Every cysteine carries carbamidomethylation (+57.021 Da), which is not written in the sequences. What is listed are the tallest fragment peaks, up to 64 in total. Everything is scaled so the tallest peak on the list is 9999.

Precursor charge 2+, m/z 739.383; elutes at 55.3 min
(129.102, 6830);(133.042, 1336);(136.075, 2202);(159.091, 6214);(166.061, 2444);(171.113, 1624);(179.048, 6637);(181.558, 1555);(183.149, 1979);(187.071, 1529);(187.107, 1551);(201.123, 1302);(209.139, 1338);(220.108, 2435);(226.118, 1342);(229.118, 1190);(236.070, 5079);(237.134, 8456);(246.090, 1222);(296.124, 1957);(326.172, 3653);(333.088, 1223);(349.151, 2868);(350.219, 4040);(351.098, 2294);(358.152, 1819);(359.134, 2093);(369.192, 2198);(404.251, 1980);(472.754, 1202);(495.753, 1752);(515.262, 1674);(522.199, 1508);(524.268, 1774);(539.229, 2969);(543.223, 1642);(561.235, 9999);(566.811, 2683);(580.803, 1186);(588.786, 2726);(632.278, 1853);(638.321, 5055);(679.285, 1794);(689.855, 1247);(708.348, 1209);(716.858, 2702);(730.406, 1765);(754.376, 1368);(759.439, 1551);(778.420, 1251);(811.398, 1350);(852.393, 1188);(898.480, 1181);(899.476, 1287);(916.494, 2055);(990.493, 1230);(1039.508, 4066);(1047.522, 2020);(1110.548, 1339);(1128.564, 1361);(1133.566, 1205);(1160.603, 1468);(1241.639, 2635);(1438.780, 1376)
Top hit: VHLKEGGGPDGLDAL (almost certain, 99%)
Mods: none
Chemical formula: C64H104N18O22
Calculated monoisotopic mass: 1476.7573 Da
Intensity explained: 25%
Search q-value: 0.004
From protein: PiggyBac transposable element-derived protein 5 (PGBD5, Q8N414)
Order not fixed by the main ion series: K4-G8, P9-D10, A14-L15
What each peak is: {"y12": 1128.56, "y13": 1241.64, "y14^2": 689.86, "b2": 237.13, "b3": 350.22, "b8": 778.42, "b10": 990.49, "b10^2": 495.75, "b11": 1047.52, "b11^2": 524.27, "b12": 1160.60, "b12^2": 580.80, "b13^2": 638.32, "y12-H2O": 1110.55, "b11-H2O^2": 515.26, "a2": 209.14}

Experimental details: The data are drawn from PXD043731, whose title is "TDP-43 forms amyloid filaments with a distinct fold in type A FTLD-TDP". In terms of species, the sample is from Homo sapiens. The proteins had been digested by chymotrypsin. Instrument = Orbitrap Eclipse; fragmentation = HCD.